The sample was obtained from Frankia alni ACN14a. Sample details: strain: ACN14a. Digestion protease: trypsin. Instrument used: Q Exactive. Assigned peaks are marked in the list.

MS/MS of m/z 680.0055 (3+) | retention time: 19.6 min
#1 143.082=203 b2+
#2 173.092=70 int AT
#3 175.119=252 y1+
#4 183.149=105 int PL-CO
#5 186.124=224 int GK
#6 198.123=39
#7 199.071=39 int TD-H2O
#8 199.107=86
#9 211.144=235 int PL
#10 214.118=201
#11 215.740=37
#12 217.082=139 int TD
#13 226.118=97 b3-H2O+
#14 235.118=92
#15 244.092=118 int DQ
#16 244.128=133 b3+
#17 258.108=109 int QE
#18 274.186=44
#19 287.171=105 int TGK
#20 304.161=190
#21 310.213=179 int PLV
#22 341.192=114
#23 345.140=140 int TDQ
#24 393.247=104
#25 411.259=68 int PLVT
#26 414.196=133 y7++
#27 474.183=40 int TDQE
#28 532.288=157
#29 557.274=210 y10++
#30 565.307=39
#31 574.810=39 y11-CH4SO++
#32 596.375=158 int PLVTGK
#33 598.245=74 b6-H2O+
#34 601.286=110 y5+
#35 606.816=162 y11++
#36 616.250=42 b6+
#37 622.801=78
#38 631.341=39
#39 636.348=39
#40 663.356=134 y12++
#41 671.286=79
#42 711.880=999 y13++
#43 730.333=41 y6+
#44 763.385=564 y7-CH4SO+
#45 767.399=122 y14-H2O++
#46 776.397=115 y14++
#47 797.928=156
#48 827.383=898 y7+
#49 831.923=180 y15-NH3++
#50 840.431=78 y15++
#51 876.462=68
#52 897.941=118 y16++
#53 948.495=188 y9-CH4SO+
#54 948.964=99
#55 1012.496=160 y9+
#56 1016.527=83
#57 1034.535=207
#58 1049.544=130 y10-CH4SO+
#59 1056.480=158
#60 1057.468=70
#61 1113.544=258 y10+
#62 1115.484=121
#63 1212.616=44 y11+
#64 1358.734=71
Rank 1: AATDQEPLVTGKPEAAM(ox)HR (high)
Mods: oxidation on M17; Elemental formula: C85H140N26O30S; Monoisotopic mass: 2036.9949 Da; Error: -0.1 ppm; Bond coverage: 13 of 18; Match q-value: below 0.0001; From protein: Pyridoxal phosphate phosphatase (FRAAL5187, Q0RFB9); Residues: 194-212; Precursor neutral mass: 2036.995 Da